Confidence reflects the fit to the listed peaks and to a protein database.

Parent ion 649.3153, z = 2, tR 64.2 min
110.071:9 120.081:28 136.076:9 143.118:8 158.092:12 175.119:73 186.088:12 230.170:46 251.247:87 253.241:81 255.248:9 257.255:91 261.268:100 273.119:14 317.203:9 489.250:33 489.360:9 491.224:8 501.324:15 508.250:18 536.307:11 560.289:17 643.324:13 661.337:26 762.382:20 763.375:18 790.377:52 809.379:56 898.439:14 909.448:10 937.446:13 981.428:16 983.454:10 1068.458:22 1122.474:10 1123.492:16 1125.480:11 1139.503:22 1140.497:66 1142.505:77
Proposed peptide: [TMT6plex]-SGDATEFADR
Certainty: confident, 99%
Alternatives: none
Elemental formula: C51[13C]4H85N14[15N]O21; Mass error: +0.9 ppm; Bonds covered: 7 of 9; Protein's organism: Mytilus galloprovincialis; Order not fixed by the main ion series: G2-D3, A8-D9
Ion assignments:
175.119,y1
508.250,y4
809.379,y7
981.428,y9
317.203,b1
489.250,b3
560.289,b4
661.337,b5
790.377,b6
937.446,b7
158.092,y1-NH3
273.119,y2-NH3
643.324,b5-H2O
762.382,a6
909.448,a7
120.081,immonium F
230.170,cleaved tag

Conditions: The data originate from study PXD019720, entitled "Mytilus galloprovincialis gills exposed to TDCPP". The sample was prepared from Mytilus galloprovincialis. Recorded for this sample: run type: fraction series; material: gills; mixed conditions: control, solvent control (acetone) and TDCPP 10 µg/L at 7 and 28 days; extract: high pH reversed-phase peptide fraction; fraction: fraction 1. Proteolysis: trypsin. The mass spectrometer was LTQ Orbitrap Elite.